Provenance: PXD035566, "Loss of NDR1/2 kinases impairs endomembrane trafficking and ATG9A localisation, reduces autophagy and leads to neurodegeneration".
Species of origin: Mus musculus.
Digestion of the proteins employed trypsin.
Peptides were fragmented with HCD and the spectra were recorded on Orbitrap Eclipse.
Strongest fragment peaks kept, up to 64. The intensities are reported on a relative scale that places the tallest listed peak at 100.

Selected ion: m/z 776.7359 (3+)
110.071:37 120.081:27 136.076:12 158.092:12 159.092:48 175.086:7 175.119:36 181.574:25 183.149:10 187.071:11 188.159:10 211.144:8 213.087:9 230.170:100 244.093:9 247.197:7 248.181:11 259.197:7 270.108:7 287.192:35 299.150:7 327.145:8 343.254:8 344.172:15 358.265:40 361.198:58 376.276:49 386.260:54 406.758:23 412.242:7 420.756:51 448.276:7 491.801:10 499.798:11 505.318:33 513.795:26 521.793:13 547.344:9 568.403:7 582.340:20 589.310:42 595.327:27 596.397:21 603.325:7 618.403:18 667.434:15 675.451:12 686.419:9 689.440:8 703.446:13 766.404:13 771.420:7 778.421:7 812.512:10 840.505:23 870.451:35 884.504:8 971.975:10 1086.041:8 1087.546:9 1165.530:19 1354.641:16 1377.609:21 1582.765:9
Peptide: (tmt)-GVPLAQRPDSC(cam)TLDVEWR
Assignment confidence: firm, 99%
Could also be: nothing close
Monoisotopic mass: 2327.1895 Da
Cleavages seen: 9 of 17
Protein match: Plexin-B1 (Plxnb1, Q8CJH3)
Organism: Mus musculus
Neutral mass: 2327.186 Da
Order not fixed by the main ion series: P3-L4, Q6-R7, P8-D9, S10-D14, V15-E16
Ion assignments: 158.092 [y1-NH3]; 159.092 [imm. W]; 175.119 [y1]; 230.170 [intact tag]; 259.197 [a1]; 287.192 [b1]; 344.172 [y2-NH3]; 358.265 [a2]; 361.198 [y2]; 386.260 [b2]; 568.403 [a4]; 582.340 [b9++]; 589.310 [y4]; 596.397 [b4]; 667.434 [b5]; 870.451 [b14++]; 971.975 [y16++]; 1165.530 [y9]; 1377.609 [y11]